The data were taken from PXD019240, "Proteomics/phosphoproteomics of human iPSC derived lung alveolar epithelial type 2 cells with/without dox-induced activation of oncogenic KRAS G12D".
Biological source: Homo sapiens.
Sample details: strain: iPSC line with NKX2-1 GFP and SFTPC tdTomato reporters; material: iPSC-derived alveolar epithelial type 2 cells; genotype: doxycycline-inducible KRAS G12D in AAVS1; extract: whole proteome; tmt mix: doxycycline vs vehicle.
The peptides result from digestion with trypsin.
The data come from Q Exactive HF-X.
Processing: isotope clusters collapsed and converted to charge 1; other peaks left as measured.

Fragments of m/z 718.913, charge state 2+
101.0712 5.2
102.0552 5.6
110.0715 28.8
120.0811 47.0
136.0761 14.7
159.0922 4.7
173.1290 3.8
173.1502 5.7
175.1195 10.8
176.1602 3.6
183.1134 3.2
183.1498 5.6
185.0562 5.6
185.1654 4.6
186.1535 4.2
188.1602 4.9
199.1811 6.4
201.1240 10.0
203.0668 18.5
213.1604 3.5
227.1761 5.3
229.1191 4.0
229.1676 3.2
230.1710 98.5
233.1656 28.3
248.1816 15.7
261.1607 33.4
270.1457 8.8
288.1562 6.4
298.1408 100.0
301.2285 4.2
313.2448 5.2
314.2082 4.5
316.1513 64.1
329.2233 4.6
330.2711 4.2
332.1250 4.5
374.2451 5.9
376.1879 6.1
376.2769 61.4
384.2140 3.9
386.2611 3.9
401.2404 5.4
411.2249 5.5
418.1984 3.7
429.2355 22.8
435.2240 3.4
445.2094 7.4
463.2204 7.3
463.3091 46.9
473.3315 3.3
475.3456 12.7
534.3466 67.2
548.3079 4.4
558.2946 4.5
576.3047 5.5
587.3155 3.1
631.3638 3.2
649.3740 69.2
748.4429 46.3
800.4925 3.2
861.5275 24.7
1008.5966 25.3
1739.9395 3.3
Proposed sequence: DSLIFLVDASK[TMT6plex]
Match probability: 0.99
Modified residues: a TMT 6/10/11-plex tag on K11 | Molecular formula: C63[13C]4H110N13[15N]O20 | Share of listed intensity explained: 80% | From protein: X-ray repair cross-complementing protein 6 (XRCC6, P12956) | Protein positions: 36-46 | Organism: Homo sapiens
Ion assignments:
101.0712 5.2 = n/a
102.0552 5.6 = n/a
110.0715 28.8 = n/a
120.0811 47.0 = imm. F
136.0761 14.7 = n/a
159.0922 4.7 = n/a
173.1290 3.8 = int. SL-CO
173.1502 5.7 = n/a
175.1195 10.8 = n/a
176.1602 3.6 = n/a
183.1134 3.2 = int. SL-H2O
183.1498 5.6 = n/a
185.0562 5.6 = b2-H2O
185.1654 4.6 = int. LV-CO
186.1535 4.2 = n/a
188.1602 4.9 = n/a
199.1811 6.4 = int. LI-CO
201.1240 10.0 = int. SL
203.0668 18.5 = b2
213.1604 3.5 = int. LV
227.1761 5.3 = int. LI
229.1191 4.0 = n/a
229.1676 3.2 = n/a
230.1710 98.5 = intact tag
233.1656 28.3 = int. IF-CO
248.1816 15.7 = n/a
261.1607 33.4 = int. IF
270.1457 8.8 = n/a
288.1562 6.4 = a3
298.1408 100.0 = b3-H2O
301.2285 4.2 = n/a
313.2448 5.2 = n/a
314.2082 4.5 = int. SLI
316.1513 64.1 = b3
329.2233 4.6 = n/a
330.2711 4.2 = n/a
332.1250 4.5 = n/a
374.2451 5.9 = int. LIF
376.1879 6.1 = n/a
376.2769 61.4 = y1
384.2140 3.9 = n/a
386.2611 3.9 = n/a
401.2404 5.4 = a4
411.2249 5.5 = b4-H2O
418.1984 3.7 = n/a
429.2355 22.8 = b4
435.2240 3.4 = n/a
445.2094 7.4 = n/a
463.2204 7.3 = n/a
463.3091 46.9 = y2
473.3315 3.3 = n/a
475.3456 12.7 = n/a
534.3466 67.2 = y3
548.3079 4.4 = a5
558.2946 4.5 = b5-H2O
576.3047 5.5 = b5
587.3155 3.1 = n/a
631.3638 3.2 = y4-H2O
649.3740 69.2 = y4
748.4429 46.3 = y5
800.4925 3.2 = n/a
861.5275 24.7 = y6
1008.5966 25.3 = y7
1739.9395 3.3 = n/a